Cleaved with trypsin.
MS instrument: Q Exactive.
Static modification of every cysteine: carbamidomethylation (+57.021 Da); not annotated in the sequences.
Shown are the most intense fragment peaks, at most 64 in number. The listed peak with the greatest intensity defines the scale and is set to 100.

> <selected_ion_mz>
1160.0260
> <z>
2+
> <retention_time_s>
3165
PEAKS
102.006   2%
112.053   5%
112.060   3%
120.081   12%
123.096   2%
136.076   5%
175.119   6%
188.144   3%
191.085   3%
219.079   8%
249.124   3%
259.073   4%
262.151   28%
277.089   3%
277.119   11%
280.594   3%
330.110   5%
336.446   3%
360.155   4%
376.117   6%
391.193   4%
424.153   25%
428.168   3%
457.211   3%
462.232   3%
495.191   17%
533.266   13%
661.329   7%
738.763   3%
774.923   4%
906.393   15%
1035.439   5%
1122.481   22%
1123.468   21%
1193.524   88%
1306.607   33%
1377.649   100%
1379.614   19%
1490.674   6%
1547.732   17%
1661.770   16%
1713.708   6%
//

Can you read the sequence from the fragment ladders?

The neutral mass is 2318.037 Da for the 2+ precursor at m/z 1160.0260.

The y-ion series, read from the C-terminus, with a start of 19.018 (water plus a proton):
y1 175.119: +156.101 = R
y2 262.151: +87.032 = S
y3 391.193: +129.042 = E
y4 462.232: +71.039 = A
y5 533.266: +71.034 = A
y6 661.329: +128.063 = Q
y8 906.393: +245.064 = a gap that may be M + N (this step gives no order)
y9 1035.439: +129.046 = E
y10 1122.481: +87.042 = S
y11 1193.524: +71.043 = A
y12 1306.607: +113.083 = L/I
y13 1377.649: +71.042 = A
The last y ion falls 941.40 short of MH+, which corresponds to an open gap

Series: b; read from: N-terminus; start: a proton (1.007):
b2 277.119: +276.112 = a gap that may be E + F (this step gives no order)
b3 424.153: +147.034 = M(+15.99)
b4 495.191: +71.038 = A

Between the cleavages of b 495.191 and y 1377.649, by the precursor mass: 447.21 = an open gap

Sequence with mass gaps: (276.112 Da)M(ox)A(447.21 Da)ALASE(245.064 Da)QAAESR. L = Leu or Ile.

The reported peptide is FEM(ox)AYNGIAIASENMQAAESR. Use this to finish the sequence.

FE accounts for the 276.112 gap (calc. 276.111).
YNGI accounts for the 447.21 gap (calc. 447.212).
NM accounts for the 245.064 gap (calc. 245.083).
The whole peptide comes to 2318.031 Da, against 2318.037 measured.

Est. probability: 0.99
Fragment ions: 120.08 [imm(F)] | 136.08 [imm(Y)] | 175.12 [y(1)] | 191.09 [internal M(ox)A-CO] | 219.08 [internal M(ox)A] | 249.12 [a(2)] | 262.15 [y(2)] | 277.12 [b(2)] | 360.16 [b(3)-CH4SO] | 391.19 [y(3)] | 424.15 [b(3)] | 462.23 [y(4)] | 495.19 [b(4)] | 533.27 [y(5)] | 661.33 [y(6)] | 906.39 [y(8)] | 1035.44 [y(9)] | 1122.48 [y(10)] | 1193.52 [y(11)] | 1306.61 [y(12)] | 1377.65 [y(13)] | 1547.73 [y(15)] | 1661.77 [y(16)]